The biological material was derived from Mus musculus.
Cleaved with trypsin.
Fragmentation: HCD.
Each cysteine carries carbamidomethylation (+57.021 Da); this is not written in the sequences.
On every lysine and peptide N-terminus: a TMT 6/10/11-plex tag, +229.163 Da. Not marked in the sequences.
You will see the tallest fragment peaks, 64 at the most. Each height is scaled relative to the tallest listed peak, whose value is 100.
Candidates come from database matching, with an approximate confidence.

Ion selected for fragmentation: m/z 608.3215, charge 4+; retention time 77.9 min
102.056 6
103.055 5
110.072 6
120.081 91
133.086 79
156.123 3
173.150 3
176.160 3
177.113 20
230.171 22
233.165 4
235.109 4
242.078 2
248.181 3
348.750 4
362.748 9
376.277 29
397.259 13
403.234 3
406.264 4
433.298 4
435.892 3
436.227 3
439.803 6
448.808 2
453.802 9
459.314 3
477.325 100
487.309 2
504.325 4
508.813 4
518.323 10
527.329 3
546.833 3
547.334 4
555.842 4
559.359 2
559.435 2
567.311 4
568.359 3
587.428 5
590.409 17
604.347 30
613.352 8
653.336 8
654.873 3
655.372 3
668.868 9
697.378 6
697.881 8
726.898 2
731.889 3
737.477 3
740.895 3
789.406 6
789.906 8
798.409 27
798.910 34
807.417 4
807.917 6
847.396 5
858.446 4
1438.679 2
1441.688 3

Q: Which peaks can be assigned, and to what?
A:
y1: 376.277
y2: 477.325
y3: 590.409
y4: 737.477
b1: 587.428
b2^2: 362.748
b5^2: 567.311
b7^2: 653.336
b7^3: 435.892
b11^2: 847.396
y2-18: 459.314
b3-98^2: 397.259
b4-98^2: 453.802
b5-98^2: 518.323
b6-98^2: 546.833
b7-98^2: 604.347
b8-98^2: 668.868
b9-98^2: 697.378
b10-98^2: 740.895
b11-98^2: 798.409
a1: 559.435
imm E: 102.056
imm H: 110.072
imm F: 120.081
tag ion: 230.171
b7^3 M+1: 436.227
b6-98^2 M+1: 547.334
b9-98^2 M+1: 697.881
b11-98^2 M+1: 798.910

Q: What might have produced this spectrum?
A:
1) KHS(+79.97)LEGDEGSDFITK, probability 0.99

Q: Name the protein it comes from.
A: Gamma-taxilin (Txlng, Q8BHN1), residues 77 to 91.